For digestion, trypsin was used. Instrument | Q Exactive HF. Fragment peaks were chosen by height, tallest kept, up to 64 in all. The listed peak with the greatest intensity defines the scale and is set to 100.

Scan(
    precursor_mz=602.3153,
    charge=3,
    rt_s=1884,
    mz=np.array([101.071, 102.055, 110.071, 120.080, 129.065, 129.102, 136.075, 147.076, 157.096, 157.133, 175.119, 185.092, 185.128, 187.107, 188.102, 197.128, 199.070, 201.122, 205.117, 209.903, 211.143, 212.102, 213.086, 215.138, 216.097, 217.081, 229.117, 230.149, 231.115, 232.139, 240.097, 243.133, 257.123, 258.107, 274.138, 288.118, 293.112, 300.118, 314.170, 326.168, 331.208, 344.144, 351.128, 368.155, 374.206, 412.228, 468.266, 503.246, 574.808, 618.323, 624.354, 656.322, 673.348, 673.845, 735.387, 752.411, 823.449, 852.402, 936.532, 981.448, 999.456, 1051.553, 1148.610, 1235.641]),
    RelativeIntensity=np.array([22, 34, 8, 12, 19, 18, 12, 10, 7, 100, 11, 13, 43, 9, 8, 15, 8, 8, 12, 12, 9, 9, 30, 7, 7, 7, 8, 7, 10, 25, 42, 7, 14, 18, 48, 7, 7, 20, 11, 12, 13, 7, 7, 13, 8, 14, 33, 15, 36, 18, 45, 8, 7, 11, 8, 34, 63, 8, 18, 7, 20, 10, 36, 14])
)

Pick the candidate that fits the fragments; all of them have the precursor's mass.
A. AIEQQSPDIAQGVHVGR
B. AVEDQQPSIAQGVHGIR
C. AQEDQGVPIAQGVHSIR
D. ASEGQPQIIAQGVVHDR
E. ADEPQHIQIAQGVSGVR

Answer: A
b and y ions with a match: 16 for A, 1 for B, 1 for C, 2 for D and 2 for E.

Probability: 99%
Fragment assignments:
Imm-Q 101.071
Imm-E 102.055
Imm-H 110.071
int(GV-CO) 129.102
int(GV) 157.096
a2 157.133
y1 175.119
int(SP) 185.092
b2 185.128
int(QS-CO) 188.102
int(DI-CO) 201.122
int(PD) 213.086
int(IE-CO) 215.138
int(QS) 216.097
int(DI) 229.117
y2 232.139
int(EQ-H2O) 240.097
int(IE) 243.133
int(QQ) 257.123
int(EQ) 258.107
int(SPD) 300.118
b3 314.170
int(PDI) 326.168
y3 331.208
y8 2+ 412.228
y4 468.266
y11 2+ 574.808
y12 2+ 618.323
y6 624.354
y13-H2O 2+ 673.348
y13-NH3 2+ 673.845
y7-NH3 735.387
y7 752.411
y8 823.449
y9 936.532
y10 1051.553
y11 1148.610
y12 1235.641